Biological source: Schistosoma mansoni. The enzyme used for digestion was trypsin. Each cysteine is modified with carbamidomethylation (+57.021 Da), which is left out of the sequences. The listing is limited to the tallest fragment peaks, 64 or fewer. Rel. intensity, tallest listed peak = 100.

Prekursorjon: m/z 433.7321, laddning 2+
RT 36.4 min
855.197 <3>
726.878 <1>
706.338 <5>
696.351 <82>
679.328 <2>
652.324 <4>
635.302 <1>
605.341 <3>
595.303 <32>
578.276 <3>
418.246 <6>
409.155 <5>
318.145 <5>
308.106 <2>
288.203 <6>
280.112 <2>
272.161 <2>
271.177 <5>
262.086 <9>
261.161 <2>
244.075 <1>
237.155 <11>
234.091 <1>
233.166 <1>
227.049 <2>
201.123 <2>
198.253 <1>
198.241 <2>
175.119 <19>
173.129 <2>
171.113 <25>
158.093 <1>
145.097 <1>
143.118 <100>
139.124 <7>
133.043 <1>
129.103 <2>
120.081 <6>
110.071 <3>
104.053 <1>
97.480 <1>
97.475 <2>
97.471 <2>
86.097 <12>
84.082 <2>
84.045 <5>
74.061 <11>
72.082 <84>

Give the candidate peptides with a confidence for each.
AVTCFIR - good

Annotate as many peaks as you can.
immonium V at 72.082, immonium T at 74.061, immonium L/I at 86.097, immonium F at 120.081, immonium C(cam) at 133.043, a2 at 143.118, y1-NH3 at 158.093, b2 at 171.113, internal-VT-CO at 173.129, y1 at 175.119, internal-VT at 201.123, internal-FI-CO at 233.166, internal-TC-CO at 234.091, internal-TC-H2O at 244.075, internal-FI at 261.161, internal-TC at 262.086, y2-NH3 at 271.177, b3 at 272.161, internal-CF-CO at 280.112, y2 at 288.203, internal-CF at 308.106, internal-TCF at 409.155, y3-NH3 at 418.246, y4-NH3 at 578.276, y4 at 595.303, y5-NH3 at 679.328, y5 at 696.351

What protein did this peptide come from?
T-complex protein 1 subunit epsilon (G4VF75), residues 387 to 393.

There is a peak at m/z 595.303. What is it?
m/z 595.303: y4, the last 4 residues (CFIR), charge 1+.

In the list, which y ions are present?
y1, y2, y4 and y5.

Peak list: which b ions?
b2 and b3.